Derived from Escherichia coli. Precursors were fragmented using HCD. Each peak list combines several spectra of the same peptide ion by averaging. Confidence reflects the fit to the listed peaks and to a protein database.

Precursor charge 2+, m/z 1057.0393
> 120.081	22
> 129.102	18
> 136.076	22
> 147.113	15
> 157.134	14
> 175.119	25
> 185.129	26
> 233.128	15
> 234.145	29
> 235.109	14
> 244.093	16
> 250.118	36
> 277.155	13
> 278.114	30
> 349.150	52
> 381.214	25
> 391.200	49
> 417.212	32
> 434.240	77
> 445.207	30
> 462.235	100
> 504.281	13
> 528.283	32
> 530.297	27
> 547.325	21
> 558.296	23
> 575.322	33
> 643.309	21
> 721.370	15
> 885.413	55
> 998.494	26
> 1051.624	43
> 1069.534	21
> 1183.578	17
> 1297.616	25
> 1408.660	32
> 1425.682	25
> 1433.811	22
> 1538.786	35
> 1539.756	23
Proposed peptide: IANYIIQNNAINQDFFSK
Probability correct: 99%
Molecular formula: C96H145N25O29 | Calculated mass: 2112.0640 Da | Intensity explained: 80% | Source protein: Periplasmic nitrate reductase (napA, P33937) | Protein's organism: Escherichia coli
Fragment ions: immonium F 120.081, y1-H2O 129.102, immonium Y 136.076, y1 147.113, a2 157.134, b2 185.129, y2 234.145, int(FS) 235.109, int(QD) 244.093, int(NY-CO) 250.118, int(YI) 277.155, int(NY) 278.114, int(ANY) 349.150, y3 381.214, int(NYI) 391.200, a4 434.240, b4-NH3 445.207, b4 462.235, int(NYII) 504.281, y4 528.283, a5 547.325, b5-NH3 558.296, b5 575.322, y5 643.309, y7 885.413, y8 998.494, y9 1069.534, y10 1183.578, y11 1297.616, y12-NH3 1408.660, y12 1425.682